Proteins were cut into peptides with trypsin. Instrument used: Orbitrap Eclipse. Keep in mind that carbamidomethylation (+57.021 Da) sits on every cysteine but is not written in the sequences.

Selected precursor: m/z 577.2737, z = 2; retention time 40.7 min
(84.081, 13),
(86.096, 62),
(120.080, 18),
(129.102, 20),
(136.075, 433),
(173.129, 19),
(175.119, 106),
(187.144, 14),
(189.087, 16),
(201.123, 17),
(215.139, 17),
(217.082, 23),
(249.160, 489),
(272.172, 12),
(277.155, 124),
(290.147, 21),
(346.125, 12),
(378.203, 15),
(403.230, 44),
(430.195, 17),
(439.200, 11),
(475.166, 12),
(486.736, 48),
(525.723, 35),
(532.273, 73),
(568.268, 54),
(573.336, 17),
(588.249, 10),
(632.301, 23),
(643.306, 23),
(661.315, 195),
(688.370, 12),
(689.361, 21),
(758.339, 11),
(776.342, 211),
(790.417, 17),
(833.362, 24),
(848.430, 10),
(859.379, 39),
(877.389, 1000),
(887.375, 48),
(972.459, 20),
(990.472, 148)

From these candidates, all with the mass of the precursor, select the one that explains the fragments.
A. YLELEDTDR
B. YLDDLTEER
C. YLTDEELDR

C
Matches (b and y ions) = 6 for A, 5 for B and 11 for C.

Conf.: 99%
What each peak is:
- 86.10: L/I immonium
- 136.08: Y immonium
- 175.12: y1
- 187.14: int(LT-CO)
- 189.09: int(TD-CO)
- 215.14: int(LT)
- 217.08: int(TD)
- 249.16: a2
- 277.16: b2
- 290.15: y2
- 346.13: int(TDE)
- 378.20: b3
- 403.23: y3
- 430.20: y7-H2O++
- 439.20: y7++
- 475.17: int(TDEE)
- 486.74: y8-H2O++
- 532.27: y4
- 568.27: precursor-H2O++
- 643.31: y5-H2O
- 661.32: y5
- 758.34: y6-H2O
- 776.34: y6
- 859.38: y7-H2O
- 877.39: y7
- 972.46: y8-H2O
- 990.47: y8